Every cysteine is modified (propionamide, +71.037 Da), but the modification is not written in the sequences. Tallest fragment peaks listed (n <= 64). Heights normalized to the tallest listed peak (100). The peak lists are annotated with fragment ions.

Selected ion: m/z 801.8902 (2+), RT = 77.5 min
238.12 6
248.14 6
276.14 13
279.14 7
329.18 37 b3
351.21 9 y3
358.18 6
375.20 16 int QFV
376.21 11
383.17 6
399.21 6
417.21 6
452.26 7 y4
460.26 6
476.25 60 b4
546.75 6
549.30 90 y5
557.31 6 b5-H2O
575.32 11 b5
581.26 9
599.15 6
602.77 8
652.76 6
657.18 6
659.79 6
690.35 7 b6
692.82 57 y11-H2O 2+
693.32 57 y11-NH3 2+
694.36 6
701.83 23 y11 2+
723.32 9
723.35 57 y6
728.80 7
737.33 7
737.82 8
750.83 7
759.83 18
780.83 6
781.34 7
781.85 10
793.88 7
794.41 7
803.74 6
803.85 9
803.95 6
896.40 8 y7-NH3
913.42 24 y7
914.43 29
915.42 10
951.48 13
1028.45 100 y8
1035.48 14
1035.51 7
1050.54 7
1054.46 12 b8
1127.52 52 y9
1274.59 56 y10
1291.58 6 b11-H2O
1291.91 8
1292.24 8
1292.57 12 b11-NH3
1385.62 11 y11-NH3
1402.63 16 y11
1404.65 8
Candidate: SIQFVDW[Trp->Kynurenin]CPTGFK
P(correct): 90%
PTMs: oxidation to kynurenine on W7; Formula: C74H107N17O21S; Theoretical neutral mass: 1601.7548 Da; Matched intensity: 68%; Backbone bonds with an ion: 9 of 12; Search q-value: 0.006; Neutral mass: 1601.766 Da

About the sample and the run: The specimen is from Homo sapiens. Conditions of this sample: material: cerebral cortex; clinical group: chronic traumatic encephalopathy; extract: sarkosyl-insoluble fraction. Peptides were generated by digestion with trypsin. Analysis was carried out on timsTOF Pro.